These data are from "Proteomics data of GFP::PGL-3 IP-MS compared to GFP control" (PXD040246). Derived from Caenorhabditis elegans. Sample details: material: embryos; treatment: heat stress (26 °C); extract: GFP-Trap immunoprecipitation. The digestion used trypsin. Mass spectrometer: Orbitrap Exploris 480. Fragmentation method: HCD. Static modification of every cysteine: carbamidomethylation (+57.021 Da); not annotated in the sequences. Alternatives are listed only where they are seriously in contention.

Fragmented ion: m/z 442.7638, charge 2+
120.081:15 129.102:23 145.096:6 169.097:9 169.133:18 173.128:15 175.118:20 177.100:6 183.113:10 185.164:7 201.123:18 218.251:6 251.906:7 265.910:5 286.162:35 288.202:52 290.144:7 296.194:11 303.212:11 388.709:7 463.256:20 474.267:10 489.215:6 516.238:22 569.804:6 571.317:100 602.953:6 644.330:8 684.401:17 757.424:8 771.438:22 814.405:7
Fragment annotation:
mz,ion
169.10,int. PA
173.13,a2
175.12,y1
183.11,b2-H2O
201.12,b2
286.16,y5(2+)
288.20,y2
296.19,b3-H2O
474.27,y4
571.32,y5
684.40,y6
771.44,y7
Assignment: LSLPADLR
Reliability: confident, 99%
PTMs: none | Precursor error: +0.4 ppm | Share of listed intensity explained: 61% | Cleavages seen: 6 of 7 | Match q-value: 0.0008 | Protein: Cyclin-dependent kinase 17 (pct-1, Q8I7M8) | Protein positions: 282-289 | Species: Caenorhabditis elegans | Measured neutral mass: 883.513 Da | Order taken from the database: A5-D6